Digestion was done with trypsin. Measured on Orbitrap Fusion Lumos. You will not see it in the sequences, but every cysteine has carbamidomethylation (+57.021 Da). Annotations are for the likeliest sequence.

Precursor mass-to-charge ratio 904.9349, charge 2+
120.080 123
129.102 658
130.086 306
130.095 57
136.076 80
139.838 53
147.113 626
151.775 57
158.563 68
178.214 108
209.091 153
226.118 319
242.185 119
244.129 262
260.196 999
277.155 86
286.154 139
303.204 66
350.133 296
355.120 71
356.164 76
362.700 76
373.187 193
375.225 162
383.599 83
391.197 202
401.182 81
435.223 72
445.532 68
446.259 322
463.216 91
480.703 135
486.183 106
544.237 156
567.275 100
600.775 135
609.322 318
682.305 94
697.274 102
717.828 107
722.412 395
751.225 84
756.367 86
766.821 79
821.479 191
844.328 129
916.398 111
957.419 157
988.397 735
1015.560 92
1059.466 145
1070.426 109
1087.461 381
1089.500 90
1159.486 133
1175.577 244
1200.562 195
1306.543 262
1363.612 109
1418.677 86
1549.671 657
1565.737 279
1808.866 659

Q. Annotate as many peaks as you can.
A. 120.080 (immonium F), 129.102 (y1-H2O), 130.086 (y1-NH3), 136.076 (immonium Y), 147.113 (y1), 226.118 (b2-H2O), 242.185 (y2-H2O), 244.129 (b2), 260.196 (y2), 277.155 (int(LY)), 350.133 (int(YAD)), 355.120 (int(CGH)), 373.187 (b3-H2O), 375.225 (y3), 391.197 (b3), 446.259 (y4), 463.216 (int(LYAD)), 486.183 (b8-NH3 2+), 544.237 (b9 2+), 600.775 (b10 2+), 609.322 (y5), 682.305 (b11 2+), 717.828 (b12 2+), 722.412 (y6), 766.821 (b13-NH3 2+), 821.479 (y7), 988.397 (b8), 1015.560 (y9), 1059.466 (a9), 1070.426 (b9-NH3), 1087.461 (b9), 1175.577 (y10), 1200.562 (b10), 1363.612 (b11), 1418.677 (y12), 1549.671 (b13), 1565.737 (y13), 1808.866 (p)

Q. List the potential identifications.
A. DKFNECGHVLYADIK
Reliability: very strong, 99%

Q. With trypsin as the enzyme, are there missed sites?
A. The count is 1, after K2.

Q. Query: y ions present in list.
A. y1, y2, y3, y4, y5, y6, y7, y9, y10, y12 and y13.

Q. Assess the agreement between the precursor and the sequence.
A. The computed m/z is 904.9354; the error is therefore -0.6 ppm.